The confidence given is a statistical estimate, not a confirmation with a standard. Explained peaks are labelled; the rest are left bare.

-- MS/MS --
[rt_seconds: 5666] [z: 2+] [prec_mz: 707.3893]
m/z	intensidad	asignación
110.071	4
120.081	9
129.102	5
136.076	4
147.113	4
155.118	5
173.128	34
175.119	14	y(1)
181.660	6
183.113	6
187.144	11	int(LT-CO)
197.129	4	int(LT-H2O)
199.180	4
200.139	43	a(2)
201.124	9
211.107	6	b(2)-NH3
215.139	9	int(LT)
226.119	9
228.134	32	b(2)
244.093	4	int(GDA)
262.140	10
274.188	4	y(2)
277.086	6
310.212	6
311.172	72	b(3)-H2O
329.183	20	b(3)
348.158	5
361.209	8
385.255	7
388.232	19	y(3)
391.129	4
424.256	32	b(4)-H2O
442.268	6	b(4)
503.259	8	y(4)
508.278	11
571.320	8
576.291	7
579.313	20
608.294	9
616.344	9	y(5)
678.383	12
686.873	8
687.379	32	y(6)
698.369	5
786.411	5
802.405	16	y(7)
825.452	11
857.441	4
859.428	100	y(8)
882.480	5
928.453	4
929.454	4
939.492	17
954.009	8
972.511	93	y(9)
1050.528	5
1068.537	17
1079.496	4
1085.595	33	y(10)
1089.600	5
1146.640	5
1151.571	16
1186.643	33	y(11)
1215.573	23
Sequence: NLTIIGDAIDNVR
Probability correct: 99%
Theoretical neutral mass: 1412.7623 Da | Bond coverage: 11 of 12 | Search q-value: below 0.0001 | Protein's organism: Mycobacterium tuberculosis
Probably co-isolated: TVM(+15.99)ENFVAFVDK [z=2] - 147.11 [y(1)], 201.12 [b(2)], 262.14 [y(2)], 348.16 [b(3)], 361.21 [y(3)], 508.28 [y(4)], 579.31 [y(5)], 678.38 [y(6)], 825.45 [y(7)], 939.49 [y(8)], 1068.54 [y(9)], 1215.57 [y(10)]

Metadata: Material from Mycobacterium tuberculosis H37Rv was analysed. Digestion of the proteins employed trypsin. Tandem mass spectra were obtained on Orbitrap Eclipse.